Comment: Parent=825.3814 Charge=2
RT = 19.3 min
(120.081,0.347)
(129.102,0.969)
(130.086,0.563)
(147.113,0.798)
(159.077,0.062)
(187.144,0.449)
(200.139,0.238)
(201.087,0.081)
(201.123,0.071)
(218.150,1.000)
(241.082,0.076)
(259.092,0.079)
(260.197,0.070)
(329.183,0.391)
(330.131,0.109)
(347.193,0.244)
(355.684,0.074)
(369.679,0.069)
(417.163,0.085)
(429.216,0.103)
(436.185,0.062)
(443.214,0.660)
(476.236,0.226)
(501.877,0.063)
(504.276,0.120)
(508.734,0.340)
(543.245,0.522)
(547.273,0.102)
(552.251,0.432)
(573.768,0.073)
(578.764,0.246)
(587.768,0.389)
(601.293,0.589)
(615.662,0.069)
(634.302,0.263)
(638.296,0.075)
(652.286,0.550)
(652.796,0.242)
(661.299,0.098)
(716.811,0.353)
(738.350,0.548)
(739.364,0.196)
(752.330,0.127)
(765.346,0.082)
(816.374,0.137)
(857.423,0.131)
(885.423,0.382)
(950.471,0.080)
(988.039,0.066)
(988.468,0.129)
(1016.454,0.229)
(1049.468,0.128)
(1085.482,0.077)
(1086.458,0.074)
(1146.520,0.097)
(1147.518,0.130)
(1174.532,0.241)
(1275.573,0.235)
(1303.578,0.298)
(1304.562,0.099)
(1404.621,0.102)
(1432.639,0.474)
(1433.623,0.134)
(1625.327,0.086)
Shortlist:
- TLDRDHFMSAEEAK, 99%
Precursor error: -2.0 ppm
Share of listed intensity explained: 83%
Bond coverage: 9 of 13
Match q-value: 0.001
Protein match: ATP-dependent Clp protease proteolytic subunit (clpP, A0A9W6GSI5)
Protein positions: 177-190
Precursor neutral mass: 1648.748 Da
Order taken from the database: T1-D5
Assignments:
(120.081,0.347) = immonium F
(129.102,0.969) = y1-H2O
(130.086,0.563) = y1-NH3
(147.113,0.798) = y1
(159.077,0.062) = int(SA)
(187.144,0.449) = a2
(200.139,0.238) = y2-H2O
(201.087,0.081) = int(AE)
(201.123,0.071) = y2-NH3
(218.150,1.000) = y2
(241.082,0.076) = int(EE-H2O)
(259.092,0.079) = int(EE)
(260.197,0.070) = n/a
(329.183,0.391) = y3-H2O
(330.131,0.109) = int(AEE)
(347.193,0.244) = y3
(355.684,0.074) = n/a
(369.679,0.069) = n/a
(417.163,0.085) = int(SAEE)
(429.216,0.103) = n/a
(436.185,0.062) = n/a
(443.214,0.660) = b7^2
(476.236,0.226) = y4
(501.877,0.063) = n/a
(504.276,0.120) = n/a
(508.734,0.340) = b8^2
(543.245,0.522) = b9-H2O^2
(547.273,0.102) = y5
(552.251,0.432) = b9^2
(573.768,0.073) = n/a
(578.764,0.246) = b10-H2O^2
(587.768,0.389) = b10^2
(601.293,0.589) = b5
(615.662,0.069) = n/a
(634.302,0.263) = y6
(638.296,0.075) = n/a
(652.286,0.550) = b11^2
(652.796,0.242) = n/a
(661.299,0.098) = n/a
(716.811,0.353) = b12^2
(738.350,0.548) = b6
(739.364,0.196) = n/a
(752.330,0.127) = b13^2
(765.346,0.082) = y7
(816.374,0.137) = precursor-H2O^2
(857.423,0.131) = a7
(885.423,0.382) = b7
(950.471,0.080) = n/a
(988.039,0.066) = n/a
(988.468,0.129) = a8
(1016.454,0.229) = b8
(1049.468,0.128) = y9
(1085.482,0.077) = b9-H2O
(1086.458,0.074) = b9-NH3
(1146.520,0.097) = n/a
(1147.518,0.130) = n/a
(1174.532,0.241) = b10
(1275.573,0.235) = a11
(1303.578,0.298) = b11
(1304.562,0.099) = n/a
(1404.621,0.102) = n/a
(1432.639,0.474) = n/a
(1433.623,0.134) = n/a
(1625.327,0.086) = n/a

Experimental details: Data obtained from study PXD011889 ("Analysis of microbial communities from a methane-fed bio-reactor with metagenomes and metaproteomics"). Sample details: organism: bioreactor microbial community (Methylocystis, Pseudoxanthomonas, Meiothermus); treatment: methane with selenate as electron acceptor. Proteolysis: trypsin. Recorded with HCD fragmentation (instrument: Q Exactive Plus).